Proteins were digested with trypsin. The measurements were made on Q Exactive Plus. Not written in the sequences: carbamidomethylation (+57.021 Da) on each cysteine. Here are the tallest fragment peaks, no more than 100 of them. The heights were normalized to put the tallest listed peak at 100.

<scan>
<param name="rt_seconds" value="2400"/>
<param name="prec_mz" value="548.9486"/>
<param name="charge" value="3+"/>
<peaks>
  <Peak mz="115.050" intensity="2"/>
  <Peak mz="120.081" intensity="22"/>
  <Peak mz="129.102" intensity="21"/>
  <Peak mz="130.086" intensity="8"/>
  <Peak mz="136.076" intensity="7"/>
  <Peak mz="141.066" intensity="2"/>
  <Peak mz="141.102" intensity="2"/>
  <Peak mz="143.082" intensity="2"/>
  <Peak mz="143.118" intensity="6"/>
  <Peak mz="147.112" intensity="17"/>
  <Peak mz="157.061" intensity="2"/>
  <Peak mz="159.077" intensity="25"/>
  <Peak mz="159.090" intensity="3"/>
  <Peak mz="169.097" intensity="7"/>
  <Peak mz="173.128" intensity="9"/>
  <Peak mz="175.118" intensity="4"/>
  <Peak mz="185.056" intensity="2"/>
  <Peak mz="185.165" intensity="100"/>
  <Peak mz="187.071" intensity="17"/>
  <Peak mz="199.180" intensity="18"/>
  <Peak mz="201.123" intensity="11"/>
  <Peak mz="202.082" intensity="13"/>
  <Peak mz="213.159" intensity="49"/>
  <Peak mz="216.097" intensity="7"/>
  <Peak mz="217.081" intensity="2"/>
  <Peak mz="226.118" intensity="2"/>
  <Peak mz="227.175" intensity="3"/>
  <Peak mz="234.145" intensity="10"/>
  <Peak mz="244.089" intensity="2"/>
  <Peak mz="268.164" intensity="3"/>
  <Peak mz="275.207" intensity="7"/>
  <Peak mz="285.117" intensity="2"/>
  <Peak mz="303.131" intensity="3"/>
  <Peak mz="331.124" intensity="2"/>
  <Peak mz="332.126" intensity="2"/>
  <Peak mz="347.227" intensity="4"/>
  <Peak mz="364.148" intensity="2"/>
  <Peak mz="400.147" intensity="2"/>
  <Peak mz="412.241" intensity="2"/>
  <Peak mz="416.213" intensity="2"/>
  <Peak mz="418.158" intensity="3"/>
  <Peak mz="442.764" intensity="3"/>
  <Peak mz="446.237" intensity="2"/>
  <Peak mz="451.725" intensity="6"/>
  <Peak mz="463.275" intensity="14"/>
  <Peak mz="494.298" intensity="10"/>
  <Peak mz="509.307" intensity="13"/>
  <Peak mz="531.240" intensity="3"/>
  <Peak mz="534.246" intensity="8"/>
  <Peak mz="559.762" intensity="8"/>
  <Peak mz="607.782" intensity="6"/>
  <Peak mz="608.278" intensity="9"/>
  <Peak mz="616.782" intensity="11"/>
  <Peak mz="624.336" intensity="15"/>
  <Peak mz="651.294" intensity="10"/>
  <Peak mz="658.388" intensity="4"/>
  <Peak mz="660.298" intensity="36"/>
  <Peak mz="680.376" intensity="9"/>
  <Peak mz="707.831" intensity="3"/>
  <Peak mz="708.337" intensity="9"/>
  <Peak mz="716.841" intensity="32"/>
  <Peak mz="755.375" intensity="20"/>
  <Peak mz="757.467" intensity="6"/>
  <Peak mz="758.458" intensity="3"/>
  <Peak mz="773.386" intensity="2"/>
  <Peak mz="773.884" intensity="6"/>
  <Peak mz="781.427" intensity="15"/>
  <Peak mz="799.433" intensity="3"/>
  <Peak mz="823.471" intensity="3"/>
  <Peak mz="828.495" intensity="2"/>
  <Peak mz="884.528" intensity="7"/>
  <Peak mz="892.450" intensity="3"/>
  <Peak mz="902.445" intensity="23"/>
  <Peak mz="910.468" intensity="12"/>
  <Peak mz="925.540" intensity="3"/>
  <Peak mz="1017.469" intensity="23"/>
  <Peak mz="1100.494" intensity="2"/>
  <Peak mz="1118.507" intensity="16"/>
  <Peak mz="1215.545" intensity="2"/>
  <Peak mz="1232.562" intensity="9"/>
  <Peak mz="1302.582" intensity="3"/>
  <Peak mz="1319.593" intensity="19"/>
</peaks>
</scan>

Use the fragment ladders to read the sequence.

The precursor sits at m/z 548.9486 with charge 3+, so the neutral mass is 1643.824 Da.

Starting from water plus a proton (19.018), the y series reads from the C-terminus:
y1 147.112: +128.094 = K
y2 275.207: +128.095 = K
y4 509.307: +234.100 = a gap consistent with A + Y, or F + S, or H + P
y5 624.336: +115.029 = D
y6 755.375: +131.039 = M
y7 902.445: +147.070 = F
y8 1017.469: +115.024 = D
y9 1118.507: +101.038 = T
y10 1232.562: +114.055 = N
y11 1319.593: +87.031 = S
Difference between MH+ and the last y ion: 325.24 = a gap, left open

The steps fix [325.24 Da]SNTDFMD[234.100 Da]KK, where a mass stands for residues that they leave open.

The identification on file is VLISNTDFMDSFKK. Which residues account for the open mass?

- VLI: calculated 325.237, observed 325.24
- SF: calculated 234.100, observed 234.100
The whole peptide comes to 1643.823 Da, against 1643.824 measured.

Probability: 0.99
Peaks accounted for: 120.081 [immonium F], 129.102 [y1-H2O+], 130.086 [y1-NH3+], 147.112 [y1+], 173.128 [int IS-CO], 185.165 [a2+], 199.180 [int LI-CO], 201.123 [int IS], 202.082 [int SN], 213.159 [b2+], 216.097 [int NT], 217.081 [int TD], 227.175 [int LI], 275.207 [y2+], 285.117 [int SNT-H2O], 303.131 [int SNT], 331.124 [int NTD], 364.148 [int TDF], 416.213 [int ISNT], 418.158 [int SNTD], 451.725 [y7++], 509.307 [y4+], 559.762 [y9++], 607.782 [y10-H2O++], 616.782 [y10++], 624.336 [y5+], 651.294 [y11-H2O++], 660.298 [y11++], 707.831 [y12-H2O++], 716.841 [y12++], 755.375 [y6+], 773.386 [y13++], 902.445 [y7+], 1017.469 [y8+], 1118.507 [y9+], 1232.562 [y10+], 1319.593 [y11+]